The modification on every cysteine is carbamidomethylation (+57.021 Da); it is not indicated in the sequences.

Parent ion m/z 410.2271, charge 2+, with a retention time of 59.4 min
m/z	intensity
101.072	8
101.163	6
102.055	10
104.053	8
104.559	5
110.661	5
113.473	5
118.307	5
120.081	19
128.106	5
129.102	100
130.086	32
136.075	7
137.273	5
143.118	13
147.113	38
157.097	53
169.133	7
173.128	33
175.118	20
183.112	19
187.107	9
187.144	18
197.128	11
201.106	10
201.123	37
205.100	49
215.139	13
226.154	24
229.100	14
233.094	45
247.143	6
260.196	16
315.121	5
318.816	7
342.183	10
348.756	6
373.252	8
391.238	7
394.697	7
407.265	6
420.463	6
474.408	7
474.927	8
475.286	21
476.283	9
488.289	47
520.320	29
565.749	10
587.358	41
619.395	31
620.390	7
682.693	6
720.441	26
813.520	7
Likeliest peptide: TMVPMLK
Match confidence: firm
Modifications: none
Chemical formula: C36H66N8O9S2
Calculated monoisotopic mass: 818.4394 Da
Error: +0.3 ppm
Explained intensity: 41%
Precursor neutral mass: 818.440 Da
Residues whose order the peaks leave open: T1-M2
Peak identities: 104.053 (immonium M); 129.102 (y1-H2O); 130.086 (y1-NH3); 147.113 (y1); 205.100 (a2); 233.094 (b2); 260.196 (y2); 342.183 (PML internal); 391.238 (y3); 488.289 (y4); 587.358 (y5)

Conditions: Sample from Marchantia polymorpha. The sample: run type: fraction series; material: thallus with rhizoids; pooled conditions: Tak-1, Tak-2, Mpfer-1, Mpmri-1; extract: strong cation exchange fractionation; fraction: SCX fraction 6. Protein digestion was performed with trypsin. Fragmentation was carried out by HCD, with Q Exactive Plus as the instrument.